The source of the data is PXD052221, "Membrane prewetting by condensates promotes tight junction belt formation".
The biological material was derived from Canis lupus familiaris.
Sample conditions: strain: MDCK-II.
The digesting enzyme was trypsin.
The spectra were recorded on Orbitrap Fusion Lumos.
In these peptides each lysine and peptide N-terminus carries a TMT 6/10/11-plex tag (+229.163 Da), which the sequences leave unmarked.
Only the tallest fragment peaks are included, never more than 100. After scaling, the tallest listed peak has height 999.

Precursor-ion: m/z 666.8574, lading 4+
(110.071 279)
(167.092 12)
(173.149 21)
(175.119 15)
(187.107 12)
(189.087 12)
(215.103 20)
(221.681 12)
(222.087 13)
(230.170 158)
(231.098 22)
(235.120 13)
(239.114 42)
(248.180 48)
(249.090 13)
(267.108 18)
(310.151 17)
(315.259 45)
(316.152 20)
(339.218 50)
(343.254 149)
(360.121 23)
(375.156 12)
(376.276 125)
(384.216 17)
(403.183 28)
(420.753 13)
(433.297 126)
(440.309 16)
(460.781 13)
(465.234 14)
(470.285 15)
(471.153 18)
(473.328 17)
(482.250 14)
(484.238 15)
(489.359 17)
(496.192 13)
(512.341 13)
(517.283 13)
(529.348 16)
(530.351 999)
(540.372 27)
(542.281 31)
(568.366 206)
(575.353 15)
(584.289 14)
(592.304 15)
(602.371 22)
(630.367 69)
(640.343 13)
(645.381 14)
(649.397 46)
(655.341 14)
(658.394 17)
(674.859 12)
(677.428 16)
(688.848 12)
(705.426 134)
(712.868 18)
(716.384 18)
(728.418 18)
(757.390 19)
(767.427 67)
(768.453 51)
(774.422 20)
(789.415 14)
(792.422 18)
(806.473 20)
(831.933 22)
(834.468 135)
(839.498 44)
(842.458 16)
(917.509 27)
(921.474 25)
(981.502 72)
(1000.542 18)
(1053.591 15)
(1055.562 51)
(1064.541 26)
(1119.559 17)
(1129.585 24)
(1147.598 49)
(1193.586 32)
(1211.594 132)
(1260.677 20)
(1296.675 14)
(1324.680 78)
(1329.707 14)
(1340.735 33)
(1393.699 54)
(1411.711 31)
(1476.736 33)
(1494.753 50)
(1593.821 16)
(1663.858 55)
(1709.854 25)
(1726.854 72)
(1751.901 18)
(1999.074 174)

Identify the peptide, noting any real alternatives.
- IPQHEM(ox)TEISTVDVATHPGK [high]

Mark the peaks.
376.28 -> y1 | 433.30 -> y2 | 530.35 -> y3 | 768.45 -> y5 | 839.50 -> y6 | 1053.59 -> y8 | 1340.74 -> y11 | 842.46 -> y14^2 | 343.25 -> b1 | 440.31 -> b2 | 568.37 -> b3 | 705.43 -> b4 | 834.47 -> b5 | 981.50 -> b6 | 1211.59 -> b8 | 1324.68 -> b9 | 1411.71 -> b10 | 1726.85 -> b13 | 512.34 -> y3-H2O | 649.40 -> y4-H2O | 460.78 -> y7-H2O^2 | 917.51 -> b6-CH4SO | 482.25 -> b6-H2O^2 | 1064.54 -> b7-H2O | 1147.60 -> b8-CH4SO | 1193.59 -> b8-H2O | 1260.68 -> b9-CH4SO | 1393.70 -> b10-H2O | 1494.75 -> b11-H2O | 1593.82 -> b12-H2O | 315.26 -> a1 | 540.37 -> a3 | 677.43 -> a4 | 806.47 -> a5 | 1296.68 -> a9 | 187.11 -> int VD-CO | 189.09 -> int ST | 215.10 -> int VD | 231.10 -> int TE | 235.12 -> int HP | 239.11 -> int TH | 249.09 -> int M(ox)T | 267.11 -> int HE | 310.15 -> int ATH | 316.15 -> int TVD | 403.18 -> int STVD | 110.07 -> imm. H | 230.17 -> intact tag

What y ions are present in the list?
y1, y2, y3, y5, y6, y8, y11 and y14.

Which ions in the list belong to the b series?
b1, b2, b3, b4, b5, b6, b8, b9, b10 and b13.